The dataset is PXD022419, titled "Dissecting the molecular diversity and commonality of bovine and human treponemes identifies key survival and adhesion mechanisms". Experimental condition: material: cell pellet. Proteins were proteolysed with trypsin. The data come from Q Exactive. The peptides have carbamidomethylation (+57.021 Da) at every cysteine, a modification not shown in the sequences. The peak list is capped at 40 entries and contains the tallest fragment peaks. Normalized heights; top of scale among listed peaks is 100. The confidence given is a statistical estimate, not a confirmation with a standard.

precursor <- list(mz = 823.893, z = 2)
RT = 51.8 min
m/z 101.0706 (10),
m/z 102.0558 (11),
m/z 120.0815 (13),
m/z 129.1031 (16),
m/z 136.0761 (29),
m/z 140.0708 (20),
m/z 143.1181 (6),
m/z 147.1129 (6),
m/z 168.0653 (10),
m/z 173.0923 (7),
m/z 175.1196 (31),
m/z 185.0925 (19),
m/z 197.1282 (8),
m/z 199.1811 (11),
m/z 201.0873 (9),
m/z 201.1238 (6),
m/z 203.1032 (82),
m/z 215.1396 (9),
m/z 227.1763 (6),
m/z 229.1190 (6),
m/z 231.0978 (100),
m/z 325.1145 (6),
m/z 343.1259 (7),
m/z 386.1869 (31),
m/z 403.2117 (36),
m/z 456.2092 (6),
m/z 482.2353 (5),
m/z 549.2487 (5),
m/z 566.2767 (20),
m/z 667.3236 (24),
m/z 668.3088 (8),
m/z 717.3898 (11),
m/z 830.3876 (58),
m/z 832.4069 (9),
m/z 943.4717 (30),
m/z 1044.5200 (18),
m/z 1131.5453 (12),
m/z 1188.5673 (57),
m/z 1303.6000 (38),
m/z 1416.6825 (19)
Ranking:
  TEIDGSTIYTYPMR (confidence 99%)
Mods: none
Intensity explained: 77%
Backbone bonds with an ion: 11 of 13
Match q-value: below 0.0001
Source protein: Glycosyl transferase family 1 domain-containing protein (HMPREF9195_00271, A0AA87TFI0)
Protein positions: 45-58
Precursor neutral mass: 1645.771 Da
Peak identities: 175.12 is y(1) | 403.21 is y(3) | 566.28 is y(4) | 667.32 is y(5) | 830.39 is y(6) | 943.47 is y(7) | 1044.52 is y(8) | 1131.55 is y(9) | 1188.57 is y(10) | 1303.60 is y(11) | 1416.68 is y(12) | 231.10 is b(2) | 386.19 is y(3)-NH3 | 549.25 is y(4)-NH3 | 203.10 is a(2) | 197.13 is internal TI-H2O | 201.12 is internal ID-CO | 215.14 is internal TI | 229.12 is internal ID | 102.06 is Imm-E | 136.08 is Imm-Y